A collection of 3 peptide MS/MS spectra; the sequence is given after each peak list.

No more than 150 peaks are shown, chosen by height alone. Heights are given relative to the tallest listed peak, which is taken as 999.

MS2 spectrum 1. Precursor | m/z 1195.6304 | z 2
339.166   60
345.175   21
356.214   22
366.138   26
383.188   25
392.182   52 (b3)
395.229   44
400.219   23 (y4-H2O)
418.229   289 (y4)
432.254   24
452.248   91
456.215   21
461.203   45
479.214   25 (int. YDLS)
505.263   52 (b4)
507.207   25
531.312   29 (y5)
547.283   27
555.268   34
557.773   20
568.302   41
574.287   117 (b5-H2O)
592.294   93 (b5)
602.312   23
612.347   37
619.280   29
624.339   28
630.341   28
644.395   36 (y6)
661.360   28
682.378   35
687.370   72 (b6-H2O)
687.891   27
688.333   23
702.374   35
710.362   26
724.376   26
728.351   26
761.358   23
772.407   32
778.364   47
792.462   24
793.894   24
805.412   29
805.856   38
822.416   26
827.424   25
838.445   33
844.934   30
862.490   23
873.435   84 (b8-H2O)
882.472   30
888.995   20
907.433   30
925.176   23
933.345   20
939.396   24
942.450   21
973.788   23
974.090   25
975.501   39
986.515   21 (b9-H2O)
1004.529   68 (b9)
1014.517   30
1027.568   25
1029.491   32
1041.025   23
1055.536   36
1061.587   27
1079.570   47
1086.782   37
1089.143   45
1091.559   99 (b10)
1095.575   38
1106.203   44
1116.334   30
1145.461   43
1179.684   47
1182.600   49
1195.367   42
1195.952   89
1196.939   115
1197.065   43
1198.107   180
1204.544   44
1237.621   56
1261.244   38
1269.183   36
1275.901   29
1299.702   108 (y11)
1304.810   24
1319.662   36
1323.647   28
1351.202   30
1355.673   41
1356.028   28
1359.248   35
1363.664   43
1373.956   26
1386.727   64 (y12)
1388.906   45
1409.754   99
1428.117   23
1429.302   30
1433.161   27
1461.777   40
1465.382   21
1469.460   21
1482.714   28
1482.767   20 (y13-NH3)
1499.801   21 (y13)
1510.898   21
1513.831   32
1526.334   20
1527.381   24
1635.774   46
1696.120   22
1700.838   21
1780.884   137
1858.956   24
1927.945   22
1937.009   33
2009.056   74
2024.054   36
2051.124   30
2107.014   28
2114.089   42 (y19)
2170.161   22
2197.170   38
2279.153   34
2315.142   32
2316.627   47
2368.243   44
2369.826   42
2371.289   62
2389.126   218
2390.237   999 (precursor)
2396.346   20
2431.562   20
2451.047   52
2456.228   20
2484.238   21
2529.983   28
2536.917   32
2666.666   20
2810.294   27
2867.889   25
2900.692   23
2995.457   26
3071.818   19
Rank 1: IYDLSIDALSPTFYFLLPSSK
Match confidence: 90%
Order taken from the database: I1-Y2, I6-A8, P11-F15, P18-K21

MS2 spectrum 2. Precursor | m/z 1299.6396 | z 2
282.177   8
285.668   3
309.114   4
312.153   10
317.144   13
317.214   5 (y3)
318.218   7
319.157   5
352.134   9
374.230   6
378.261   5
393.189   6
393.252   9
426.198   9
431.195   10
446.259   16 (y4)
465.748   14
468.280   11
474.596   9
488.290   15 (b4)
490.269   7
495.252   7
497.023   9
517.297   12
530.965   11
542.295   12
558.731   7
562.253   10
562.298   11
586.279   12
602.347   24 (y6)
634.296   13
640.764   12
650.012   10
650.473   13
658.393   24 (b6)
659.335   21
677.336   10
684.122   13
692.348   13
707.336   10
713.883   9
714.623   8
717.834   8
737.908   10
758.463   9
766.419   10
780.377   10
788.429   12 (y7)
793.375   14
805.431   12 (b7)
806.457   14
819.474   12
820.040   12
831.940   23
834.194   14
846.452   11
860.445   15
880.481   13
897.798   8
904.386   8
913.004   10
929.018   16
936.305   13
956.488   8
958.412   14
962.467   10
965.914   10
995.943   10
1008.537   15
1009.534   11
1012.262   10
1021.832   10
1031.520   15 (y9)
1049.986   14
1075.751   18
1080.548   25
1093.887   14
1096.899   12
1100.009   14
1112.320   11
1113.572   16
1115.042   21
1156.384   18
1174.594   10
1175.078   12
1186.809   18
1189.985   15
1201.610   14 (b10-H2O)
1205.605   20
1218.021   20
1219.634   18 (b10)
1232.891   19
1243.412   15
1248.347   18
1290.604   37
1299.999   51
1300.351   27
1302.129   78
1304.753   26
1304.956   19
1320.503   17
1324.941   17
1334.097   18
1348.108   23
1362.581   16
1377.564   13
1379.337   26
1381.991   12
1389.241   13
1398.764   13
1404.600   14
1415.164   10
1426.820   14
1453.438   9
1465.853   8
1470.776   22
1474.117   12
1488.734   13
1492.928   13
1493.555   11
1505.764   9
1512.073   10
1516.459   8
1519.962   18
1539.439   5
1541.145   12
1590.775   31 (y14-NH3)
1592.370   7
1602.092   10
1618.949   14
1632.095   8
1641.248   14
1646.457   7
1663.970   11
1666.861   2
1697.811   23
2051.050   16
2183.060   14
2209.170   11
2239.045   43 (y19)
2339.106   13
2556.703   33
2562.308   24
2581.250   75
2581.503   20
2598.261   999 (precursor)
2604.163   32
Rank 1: IFVQGIM[Oxidation]WDINSFDQWGVELGK
Match confidence: 90%
Order taken from the database: I1-V3, G5-I6, W8-I10, N11-F13, D14-Q15, G17-V18, L20-K22

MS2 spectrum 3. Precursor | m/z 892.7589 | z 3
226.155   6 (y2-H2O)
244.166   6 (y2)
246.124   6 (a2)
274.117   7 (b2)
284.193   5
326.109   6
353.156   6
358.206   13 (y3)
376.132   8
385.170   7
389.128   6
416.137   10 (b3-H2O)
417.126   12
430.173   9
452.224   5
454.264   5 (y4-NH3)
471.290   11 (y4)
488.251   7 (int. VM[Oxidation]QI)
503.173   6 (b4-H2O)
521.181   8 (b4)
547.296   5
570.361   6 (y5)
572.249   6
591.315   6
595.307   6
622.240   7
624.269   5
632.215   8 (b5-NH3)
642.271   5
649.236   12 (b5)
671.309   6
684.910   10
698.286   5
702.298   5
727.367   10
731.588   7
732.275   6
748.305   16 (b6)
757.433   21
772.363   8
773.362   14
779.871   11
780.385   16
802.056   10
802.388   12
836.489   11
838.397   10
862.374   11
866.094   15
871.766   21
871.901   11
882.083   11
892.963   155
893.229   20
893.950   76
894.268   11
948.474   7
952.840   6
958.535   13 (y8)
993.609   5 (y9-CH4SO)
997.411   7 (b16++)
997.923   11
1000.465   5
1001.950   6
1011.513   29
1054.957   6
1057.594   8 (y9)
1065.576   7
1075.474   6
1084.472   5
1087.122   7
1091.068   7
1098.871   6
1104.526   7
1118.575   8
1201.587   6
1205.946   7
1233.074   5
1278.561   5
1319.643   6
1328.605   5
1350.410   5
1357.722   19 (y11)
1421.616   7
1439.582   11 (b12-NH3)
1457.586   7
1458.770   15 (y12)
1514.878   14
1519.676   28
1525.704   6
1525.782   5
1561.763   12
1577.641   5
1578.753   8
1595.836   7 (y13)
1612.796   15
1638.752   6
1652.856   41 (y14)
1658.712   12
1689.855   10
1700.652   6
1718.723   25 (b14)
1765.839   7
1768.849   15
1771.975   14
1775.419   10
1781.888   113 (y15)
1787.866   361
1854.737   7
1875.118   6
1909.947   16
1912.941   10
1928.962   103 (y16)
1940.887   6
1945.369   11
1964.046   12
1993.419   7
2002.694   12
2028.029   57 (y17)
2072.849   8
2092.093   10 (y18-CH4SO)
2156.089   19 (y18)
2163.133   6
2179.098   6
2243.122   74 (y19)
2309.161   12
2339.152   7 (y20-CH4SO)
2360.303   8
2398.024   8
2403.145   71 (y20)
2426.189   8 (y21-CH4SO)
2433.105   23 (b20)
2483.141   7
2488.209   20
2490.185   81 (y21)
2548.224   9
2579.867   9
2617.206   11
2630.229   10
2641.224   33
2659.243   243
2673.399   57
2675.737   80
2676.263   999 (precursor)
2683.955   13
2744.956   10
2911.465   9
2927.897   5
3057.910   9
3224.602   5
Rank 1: WSC[Carbamidomethyl]SQVFEGHTHYVM[Oxidation]QIVINPK
Match confidence: 99%
Order taken from the database: H12-Y13, M15-Q16, P21-K22

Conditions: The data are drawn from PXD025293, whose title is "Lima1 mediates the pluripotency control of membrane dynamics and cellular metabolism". The sample material stems from Mus musculus. The protease here was trypsin. Instrument for these spectra: timsTOF Pro. Processing: isotope clusters collapsed and converted to charge 1; other peaks left as measured.